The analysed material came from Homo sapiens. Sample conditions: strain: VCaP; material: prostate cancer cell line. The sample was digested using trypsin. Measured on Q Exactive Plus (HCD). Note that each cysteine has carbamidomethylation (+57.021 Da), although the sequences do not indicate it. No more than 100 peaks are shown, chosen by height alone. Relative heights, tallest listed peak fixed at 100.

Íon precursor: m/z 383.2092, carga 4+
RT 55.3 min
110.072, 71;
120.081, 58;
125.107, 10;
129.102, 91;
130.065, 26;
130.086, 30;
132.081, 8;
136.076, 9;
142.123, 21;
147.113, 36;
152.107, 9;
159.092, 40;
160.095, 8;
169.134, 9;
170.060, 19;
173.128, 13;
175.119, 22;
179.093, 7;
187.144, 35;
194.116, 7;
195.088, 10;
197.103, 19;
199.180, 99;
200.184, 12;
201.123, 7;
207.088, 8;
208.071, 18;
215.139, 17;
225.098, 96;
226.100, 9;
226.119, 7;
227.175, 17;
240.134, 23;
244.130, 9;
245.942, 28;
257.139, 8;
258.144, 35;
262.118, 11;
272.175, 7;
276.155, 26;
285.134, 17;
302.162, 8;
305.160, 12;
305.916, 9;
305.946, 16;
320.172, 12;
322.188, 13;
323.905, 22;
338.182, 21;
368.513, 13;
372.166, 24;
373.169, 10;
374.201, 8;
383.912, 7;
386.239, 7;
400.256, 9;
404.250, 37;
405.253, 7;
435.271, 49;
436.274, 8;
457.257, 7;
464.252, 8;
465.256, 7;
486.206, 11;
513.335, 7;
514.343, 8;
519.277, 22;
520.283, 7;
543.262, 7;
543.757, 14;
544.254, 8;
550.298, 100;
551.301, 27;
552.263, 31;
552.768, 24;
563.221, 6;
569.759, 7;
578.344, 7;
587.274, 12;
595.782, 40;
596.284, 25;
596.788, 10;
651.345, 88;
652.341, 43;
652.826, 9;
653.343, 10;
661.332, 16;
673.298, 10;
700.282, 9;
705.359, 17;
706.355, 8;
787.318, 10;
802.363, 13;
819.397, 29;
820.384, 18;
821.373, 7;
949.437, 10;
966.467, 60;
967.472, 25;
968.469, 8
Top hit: ILLSHFNWDKEK (prob. 99%)
Modifications: none | Formula: C72H108N18O19 | Precursor mass error: +2.5 ppm | Share of listed intensity explained: 49% | Bond coverage: 10 of 11 | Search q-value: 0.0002 | Neutral mass: 1528.808 Da
Fragment ions:
199.180,a2
129.102,y1-H2O
110.072,imm. H
966.467,y7
120.081,imm. F
159.092,imm. W
595.782,y9++
404.250,y3
147.113,y1
258.144,y2-H2O
552.263,y8++
130.086,y1-NH3
819.397,y6
276.155,y2
596.284,y9++ isotope
967.472,y7 isotope
372.166,internal SHF
552.768,y8++ isotope
519.277,y4
338.182,internal LSH
705.359,y5
227.175,b2
543.757,y8-NH3++
368.513,y8+++
587.274,y9-NH3++
320.172,internal LSH-H2O
200.184,a2 isotope
486.206,internal SHFN
596.788,y9++ 2nd isotope
949.437,y7-NH3
373.169,internal DKE
968.469,y7 2nd isotope
544.254,internal NWDK
160.095,imm. W isotope
194.116,y3-NH3++
405.253,y3 isotope
520.283,y4 isotope
386.239,y3-H2O
543.262,y8-H2O++
563.221,internal FNWD